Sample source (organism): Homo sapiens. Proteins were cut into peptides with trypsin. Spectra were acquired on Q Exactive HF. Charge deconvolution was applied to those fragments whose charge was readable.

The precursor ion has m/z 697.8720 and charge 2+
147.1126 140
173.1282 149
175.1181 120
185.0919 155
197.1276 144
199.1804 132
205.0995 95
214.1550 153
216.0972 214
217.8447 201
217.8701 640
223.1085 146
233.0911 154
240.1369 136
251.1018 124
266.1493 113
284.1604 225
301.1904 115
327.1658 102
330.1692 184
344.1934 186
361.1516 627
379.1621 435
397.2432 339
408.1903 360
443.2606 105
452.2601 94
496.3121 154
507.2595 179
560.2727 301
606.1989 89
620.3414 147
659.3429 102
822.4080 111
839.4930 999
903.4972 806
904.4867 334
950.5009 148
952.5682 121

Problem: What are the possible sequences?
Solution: YSQIPSVLVM[Oxidation]NK (prob. 0.99)

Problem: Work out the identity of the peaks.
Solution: 147.1126 (y1); 223.1085 (a2); 233.0911 (b2-H2O); 251.1018 (b2); 266.1493 (int(PSV-H2O)); 284.1604 (int(PSV)); 344.1934 (y3-CH4SO); 361.1516 (b3-H2O); 379.1621 (b3); 397.2432 (int(IPSV)); 408.1903 (y3); 443.2606 (y4-CH4SO); 496.3121 (int(PSVLV)); 507.2595 (y4); 620.3414 (y5); 839.4930 (y8-CH4SO); 903.4972 (y8)